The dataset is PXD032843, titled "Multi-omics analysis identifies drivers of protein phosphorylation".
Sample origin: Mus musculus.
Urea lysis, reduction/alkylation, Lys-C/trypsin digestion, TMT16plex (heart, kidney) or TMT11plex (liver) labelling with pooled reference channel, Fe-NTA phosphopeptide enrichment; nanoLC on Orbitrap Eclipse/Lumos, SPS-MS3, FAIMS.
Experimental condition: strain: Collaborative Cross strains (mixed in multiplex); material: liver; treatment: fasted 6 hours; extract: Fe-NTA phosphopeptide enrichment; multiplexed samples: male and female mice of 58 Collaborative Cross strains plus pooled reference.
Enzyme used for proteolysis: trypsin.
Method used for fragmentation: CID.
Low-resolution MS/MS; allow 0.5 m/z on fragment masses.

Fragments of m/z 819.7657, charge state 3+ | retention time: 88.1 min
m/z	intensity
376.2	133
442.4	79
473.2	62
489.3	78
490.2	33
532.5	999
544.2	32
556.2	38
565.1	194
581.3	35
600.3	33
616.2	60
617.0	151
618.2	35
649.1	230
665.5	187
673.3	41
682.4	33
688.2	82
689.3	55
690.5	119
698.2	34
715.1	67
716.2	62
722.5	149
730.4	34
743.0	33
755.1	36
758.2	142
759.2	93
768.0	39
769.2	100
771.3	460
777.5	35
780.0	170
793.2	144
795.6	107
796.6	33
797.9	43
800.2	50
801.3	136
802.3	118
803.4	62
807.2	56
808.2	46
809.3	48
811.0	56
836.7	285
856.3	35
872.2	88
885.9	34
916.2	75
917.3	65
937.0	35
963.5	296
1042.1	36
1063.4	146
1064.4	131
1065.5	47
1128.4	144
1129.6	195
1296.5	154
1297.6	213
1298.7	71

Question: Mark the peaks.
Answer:
y1	376.2
y2	489.3
y2 isotope	490.2
b8-98^2+	532.5
y3	617.0
y10^2+	649.1
b10^2+	665.5
y4	688.2
y11-98^2+	690.5
b4-17	698.2
b4	715.1
b12-98^2+	722.5
a5	758.2
b5-17	769.2
b12^2+	771.3
b13-98^2+	780.0
y5	801.3
y13^2+ or b14-98^2+	836.7
y14^2+ or b15-98^2+	872.2
y6	916.2
b8-98	1063.4
y8	1128.4
y10	1296.5

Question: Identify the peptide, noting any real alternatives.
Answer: {"(tmt)-REEAAPPT(ph)PAPDDLAQLK(tmt)": "99%"}

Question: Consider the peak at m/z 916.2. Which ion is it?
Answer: At m/z 916.2: y6, corresponding to the last 6 residues (DLAQLK), charge 1+.